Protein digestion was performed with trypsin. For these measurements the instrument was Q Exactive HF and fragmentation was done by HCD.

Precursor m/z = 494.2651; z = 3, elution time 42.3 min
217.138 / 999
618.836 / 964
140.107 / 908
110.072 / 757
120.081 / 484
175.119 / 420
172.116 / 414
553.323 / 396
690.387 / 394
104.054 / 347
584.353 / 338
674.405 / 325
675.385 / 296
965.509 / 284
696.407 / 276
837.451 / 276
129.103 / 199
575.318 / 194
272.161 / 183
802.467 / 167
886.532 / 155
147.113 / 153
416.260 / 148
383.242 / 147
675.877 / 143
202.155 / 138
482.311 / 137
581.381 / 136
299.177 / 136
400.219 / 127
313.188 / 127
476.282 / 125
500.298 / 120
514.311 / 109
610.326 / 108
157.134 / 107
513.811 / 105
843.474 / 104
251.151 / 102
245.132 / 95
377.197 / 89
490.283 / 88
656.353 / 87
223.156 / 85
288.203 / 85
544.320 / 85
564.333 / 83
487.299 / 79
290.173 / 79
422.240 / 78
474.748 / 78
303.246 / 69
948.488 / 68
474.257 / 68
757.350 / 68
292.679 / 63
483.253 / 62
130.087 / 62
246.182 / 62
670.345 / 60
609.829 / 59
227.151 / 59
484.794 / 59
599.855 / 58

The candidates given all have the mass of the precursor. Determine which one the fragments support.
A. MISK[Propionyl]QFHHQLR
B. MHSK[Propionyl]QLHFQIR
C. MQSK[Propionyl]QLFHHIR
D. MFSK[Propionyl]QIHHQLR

It's A: MISK[Propionyl]QFHHQLR.

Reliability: 0.90
Fragment annotation: 104.054 is M immonium, 110.072 is H immonium, 120.081 is F immonium, 175.119 is y(1), 217.138 is a(2), 245.132 is b(2), 272.161 is int(SK[Propionyl]), 288.203 is y(2), 313.188 is int(K[Propionyl]Q), 400.219 is int(SK[Propionyl]Q), 416.260 is y(3), 474.748 is y(7)-17(2+), 483.253 is y(7)(2+), 553.323 is y(4), 575.318 is y(8)(2+), 609.829 is y(9)-18(2+), 610.326 is y(9)-17(2+), 618.836 is y(9)(2+), 690.387 is y(5), 837.451 is y(6), 948.488 is y(7)-17, 965.509 is y(7)